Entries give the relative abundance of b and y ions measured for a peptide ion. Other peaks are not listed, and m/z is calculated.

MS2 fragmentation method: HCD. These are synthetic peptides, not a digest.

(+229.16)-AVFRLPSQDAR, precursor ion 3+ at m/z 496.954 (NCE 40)
175.119|25 "y1",
246.156|100 "y2",
301.207|14 "b1",
337.167|3 "y6 2+",
352.226|18 "b4 2+",
361.183|2 "y3",
400.276|27 "b2",
408.768|3 "b5 2+",
489.242|3 "y4",
500.811|4 "b7 2+",
547.344|12 "b3",
564.840|5 "b8 2+",
576.274|11 "y5",
594.828|2 "y10 2+",
622.353|27 "b9 2+",
657.872|2 "b10 2+",
673.326|29 "y6",
786.410|8 "y7",
1089.580|6 "y9"

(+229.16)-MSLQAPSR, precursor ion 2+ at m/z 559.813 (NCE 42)
175.119|71 "y1",
262.151|4 "y2",
359.204|25 "y3",
361.211|34 "b1",
430.241|26 "y4",
448.243|52 "b2",
558.299|12 "y5",
561.327|57 "b3",
671.383|14 "y6",
689.385|100 "b4",
758.416|35 "y7",
760.422|49 "b5"

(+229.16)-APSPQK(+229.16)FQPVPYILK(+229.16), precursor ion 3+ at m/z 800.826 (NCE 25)
301.207|27 "b1",
376.276|8 "y1",
431.784|6 "y5 2+",
485.292|2 "b3",
489.360|6 "y2",
529.844|2 "y7 2+",
534.334|7 "b6 2+",
593.873|3 "y8 2+",
602.444|3 "y3",
607.869|13 "b7 2+",
671.898|77 "b8 2+",
720.424|4 "b9 2+",
765.507|1 "y4",
769.958|100 "b10 2+",
846.037|2 "y10 2+",
862.560|52 "y5",
900.016|3 "b12 2+",
956.558|5 "b13 2+",
958.592|4 "y12 2+",
1013.101|5 "b14 2+",
1050.635|33 "y14 2+",
1058.681|24 "y7",
1214.730|1 "b7",
1333.808|1 "y9",
1538.910|1 "b10"

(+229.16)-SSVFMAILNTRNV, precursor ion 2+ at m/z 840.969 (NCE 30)
503.303|50 "b3",
650.371|50 "b4",
725.408|50 "b11 2+",
852.449|100 "b6",
965.533|50 "b7"

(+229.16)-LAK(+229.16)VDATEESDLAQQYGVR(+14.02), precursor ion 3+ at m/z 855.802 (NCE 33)
189.135|11 "y1",
288.203|2 "y2",
343.254|7 "b1",
345.224|4 "y3",
386.278|6 "b3 2+",
414.291|3 "b2",
435.812|7 "b4 2+",
493.326|100 "b5 2+",
508.288|5 "y4",
528.845|10 "b6 2+",
579.368|13 "b7 2+",
636.346|5 "y5",
643.890|22 "b8 2+",
708.411|20 "b9 2+",
751.927|9 "b10 2+",
764.405|9 "y6",
809.440|53 "b11 2+",
835.442|13 "y7",
865.982|22 "b12 2+",
901.501|17 "b13 2+",
948.526|17 "y8",
965.530|8 "b14 2+",
985.645|2 "b5",
1029.560|6 "b15 2+",
1063.553|5 "y9",
1112.076|7 "y18 2+",
1139.602|2 "b17 2+",
1150.585|10 "y10",
1279.628|6 "y11",
1408.670|4 "y12",
1509.718|2 "y13",
1580.755|16 "y14"

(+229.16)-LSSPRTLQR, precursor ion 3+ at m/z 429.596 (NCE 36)
175.119|48 "y1",
303.178|13 "y2",
343.254|24 "b1",
385.735|25 "y6 2+",
416.262|22 "y3",
429.251|6 "y7 2+",
430.286|44 "b2",
436.264|15 "b6 2+",
472.767|17 "y8 2+",
492.806|14 "b7 2+",
517.309|100 "y4",
556.835|21 "b8 2+",
614.371|11 "b4",
944.527|1 "y8"

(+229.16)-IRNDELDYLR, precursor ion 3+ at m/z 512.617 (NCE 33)
175.119|24 "y1",
250.181|6 "b2 2+",
288.203|3 "y2",
307.203|4 "b3 2+",
343.254|3 "b1",
364.716|62 "b4 2+",
429.238|12 "b5 2+",
451.266|38 "y3",
485.780|6 "b6 2+",
543.293|100 "b7 2+",
566.293|20 "y4",
624.825|27 "b8 2+",
679.377|16 "y5",
681.367|10 "b9 2+",
808.420|24 "y6",
923.447|3 "y7",
1037.490|2 "y8",
1085.579|5 "b7",
1248.642|2 "b8"

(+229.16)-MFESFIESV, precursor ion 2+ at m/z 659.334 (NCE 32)
118.086|15 "y1",
205.118|38 "y2",
334.161|5 "y3",
361.211|4 "b1",
508.279|4 "b2",
637.322|12 "b3",
724.354|37 "b4",
871.422|100 "b5",
984.506|35 "b6",
1113.549|22 "b7",
1200.581|2 "b8"

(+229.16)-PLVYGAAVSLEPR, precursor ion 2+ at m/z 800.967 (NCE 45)
175.119|38 "y1",
272.172|100 "y2",
327.223|5 "b1",
401.214|3 "y3",
440.307|49 "b2",
514.298|3 "y4",
539.375|28 "b3",
601.330|5 "y5",
700.399|1 "y6",
702.439|9 "b4",
759.460|18 "b5",
771.436|2 "y7",
830.497|17 "b6",
842.473|1 "y8",
899.495|4 "y9",
901.534|12 "b7",
1000.603|2 "b8",
1062.558|5 "y10",
1087.635|1 "b9",
1161.626|2 "y11",
1426.814|1 "b12"

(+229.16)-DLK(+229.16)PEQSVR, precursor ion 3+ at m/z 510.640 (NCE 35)
175.119|100 "y1",
274.187|7 "y2",
345.197|44 "b1",
358.190|3 "y6 2+",
361.219|4 "y3",
408.273|93 "b3 2+",
458.281|10 "b2",
489.278|32 "y4",
521.321|74 "b5 2+",
536.819|16 "y7 2+",
585.350|50 "b6 2+",
593.361|75 "y8 2+",
618.321|2 "y5",
628.866|70 "b7 2+",
678.400|43 "b8 2+",
715.373|35 "y6",
815.539|2 "b3"